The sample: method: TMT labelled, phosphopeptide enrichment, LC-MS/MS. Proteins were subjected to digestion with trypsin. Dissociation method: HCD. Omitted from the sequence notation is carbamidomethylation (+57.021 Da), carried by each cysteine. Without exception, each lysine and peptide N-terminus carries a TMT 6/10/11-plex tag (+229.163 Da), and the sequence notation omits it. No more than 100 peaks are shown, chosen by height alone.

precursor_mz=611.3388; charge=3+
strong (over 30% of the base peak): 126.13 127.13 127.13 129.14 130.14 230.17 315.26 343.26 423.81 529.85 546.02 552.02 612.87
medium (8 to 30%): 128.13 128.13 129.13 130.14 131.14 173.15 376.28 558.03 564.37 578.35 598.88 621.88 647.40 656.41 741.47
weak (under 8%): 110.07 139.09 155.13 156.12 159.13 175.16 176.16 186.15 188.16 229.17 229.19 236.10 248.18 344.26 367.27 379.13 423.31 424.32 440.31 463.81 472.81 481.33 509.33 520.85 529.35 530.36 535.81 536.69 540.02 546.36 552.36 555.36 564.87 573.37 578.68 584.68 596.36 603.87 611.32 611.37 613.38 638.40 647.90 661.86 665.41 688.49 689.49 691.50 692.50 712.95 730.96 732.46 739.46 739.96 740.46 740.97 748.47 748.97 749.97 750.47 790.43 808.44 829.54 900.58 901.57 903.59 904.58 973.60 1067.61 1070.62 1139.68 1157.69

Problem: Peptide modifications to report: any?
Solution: Yes. Mods: phosphorylation on S3 and phosphorylation on S4.

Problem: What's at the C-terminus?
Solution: K (lysine).

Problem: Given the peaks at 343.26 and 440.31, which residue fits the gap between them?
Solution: Measured gap 97.05 versus residue mass 97.05: a match to proline (P).

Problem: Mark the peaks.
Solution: 376.28: y1 +K | 367.27: y2^2 +K | 423.81: y3^2 +L | 481.33: y4^2 +D | 529.85: y5^2 +P | 343.26: b1 +I | 440.31: b2 +P | 472.81: y4-NH3^2 | 520.85: y5-H2O^2 | 564.37: y6-H3PO4^2 | 509.33: b3-H3PO4 | 315.26: a1 | 578.68: precursor-H3PO4^3 | 230.17: cleaved tag | 126.13: reporter ion | 127.13: reporter ion | 127.13: reporter ion | 128.13: reporter ion | 128.13: reporter ion | 129.13: reporter ion | 129.14: reporter ion | 130.14: reporter ion | 130.14: reporter ion | 131.14: reporter ion | 344.26: b1 iso1 | 424.32: y3^2 iso1 | 530.36: y5^2 iso1 | 564.87: y6-H3PO4^2 iso1

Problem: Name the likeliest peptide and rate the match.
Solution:
1. IPS(+79.97)S(+79.97)PDLKK: very high